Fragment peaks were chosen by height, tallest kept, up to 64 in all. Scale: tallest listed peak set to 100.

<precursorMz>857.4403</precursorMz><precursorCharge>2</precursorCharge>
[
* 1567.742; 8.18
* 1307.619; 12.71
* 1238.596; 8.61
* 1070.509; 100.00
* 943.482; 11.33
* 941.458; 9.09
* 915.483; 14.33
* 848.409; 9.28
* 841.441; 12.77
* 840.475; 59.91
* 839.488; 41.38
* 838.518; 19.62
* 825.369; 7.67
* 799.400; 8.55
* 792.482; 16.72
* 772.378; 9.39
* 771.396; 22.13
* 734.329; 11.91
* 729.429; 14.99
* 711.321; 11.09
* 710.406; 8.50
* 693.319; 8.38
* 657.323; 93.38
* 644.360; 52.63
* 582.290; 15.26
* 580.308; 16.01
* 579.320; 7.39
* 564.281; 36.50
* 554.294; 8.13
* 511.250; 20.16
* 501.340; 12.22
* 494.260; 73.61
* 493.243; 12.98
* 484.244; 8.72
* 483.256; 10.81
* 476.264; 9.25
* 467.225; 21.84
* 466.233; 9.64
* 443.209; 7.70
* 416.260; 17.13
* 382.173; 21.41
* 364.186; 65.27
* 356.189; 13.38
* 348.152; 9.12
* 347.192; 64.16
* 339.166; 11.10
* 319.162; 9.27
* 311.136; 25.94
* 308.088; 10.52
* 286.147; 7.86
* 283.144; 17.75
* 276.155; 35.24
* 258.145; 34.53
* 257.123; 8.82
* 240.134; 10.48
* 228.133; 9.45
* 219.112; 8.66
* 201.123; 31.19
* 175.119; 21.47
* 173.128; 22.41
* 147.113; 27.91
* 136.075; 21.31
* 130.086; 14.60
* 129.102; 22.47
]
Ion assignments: 147.113 [y1 +K] | 276.155 [y2 +E] | 476.264 [y4 +SI] | 644.360 [y6 +PA] | 771.396 [b7] | 1070.509 [b10 +PSD] | 1238.596 [b12 +PA] | 1567.742 [b15 +SIE] | 129.102 [y1-H2O] | 130.086 [y1-NH3] | 258.145 [y2-H2O] | 582.290 [b5-NH3] | 1307.619 [b13-H2O]
Potential peptides:
1. LAREETAPSDPASIEK | 0.90
Molecular formula: C72H120N20O28; Monoisotopic mass: 1712.8581 Da; Mass error: +4.6 ppm; Source protein: Periplakin isoform X1 (ppl, A0AC58IPA3); Residues: 643-658

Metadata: The analysed material came from Danio rerio. Sample conditions: material: whole brain homogenate. Digested with trypsin. The mass spectrometer used for acquisition was Q Exactive.